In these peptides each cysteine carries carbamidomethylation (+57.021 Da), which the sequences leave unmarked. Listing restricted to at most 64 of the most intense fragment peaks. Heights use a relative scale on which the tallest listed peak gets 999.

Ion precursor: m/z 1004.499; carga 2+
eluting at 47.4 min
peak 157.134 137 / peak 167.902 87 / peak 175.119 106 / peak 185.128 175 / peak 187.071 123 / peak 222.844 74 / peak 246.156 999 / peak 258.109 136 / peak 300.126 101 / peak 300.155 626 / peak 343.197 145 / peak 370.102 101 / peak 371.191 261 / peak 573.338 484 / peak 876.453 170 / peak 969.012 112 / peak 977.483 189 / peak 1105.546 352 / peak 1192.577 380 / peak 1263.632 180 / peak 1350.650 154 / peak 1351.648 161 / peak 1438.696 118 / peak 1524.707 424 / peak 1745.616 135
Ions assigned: y1+ at 175.12, y2+ at 246.16, y5+ at 573.34, y9+ at 977.48, y11+ at 1105.55, y12+ at 1192.58, y14+ at 1350.65, y16+ at 1524.71, b2+ at 185.13, b3+ at 300.16, b4+ at 371.19, a2+ at 157.13, a4+ at 343.20, int. AD at 187.07, int. ADA at 258.11, y14+ isotope at 1351.65
Peptide call: LADALSSSASGATSTDVLDAR
Certainty: 99%
Share of listed intensity explained: 82% | Cleavages seen: 11 of 20 | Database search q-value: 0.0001 | Source protein: Signal recognition particle subunit SRP68 (MMYC01_204399, A0A175W817) | Organism: Madurella mycetomatis | Residues the ladder does not order: L1-A2, S8-A9, G11-A12, T13-D16, V17-D19

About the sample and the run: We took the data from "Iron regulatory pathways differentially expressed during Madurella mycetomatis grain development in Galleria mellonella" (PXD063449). Derived from Madurella mycetomatis. Sample conditions: strain: MM55; material: mycelia; treatment: iron limitation; time: 7 days; medium: iron-deplete yeast nitrogen base with glucose and glutamine, pH 6.5; extract: SDS lysate, FASP tryptic digest. Digestion protease: trypsin. The mass spectrometer used was Q Exactive, with HCD as the fragmentation method.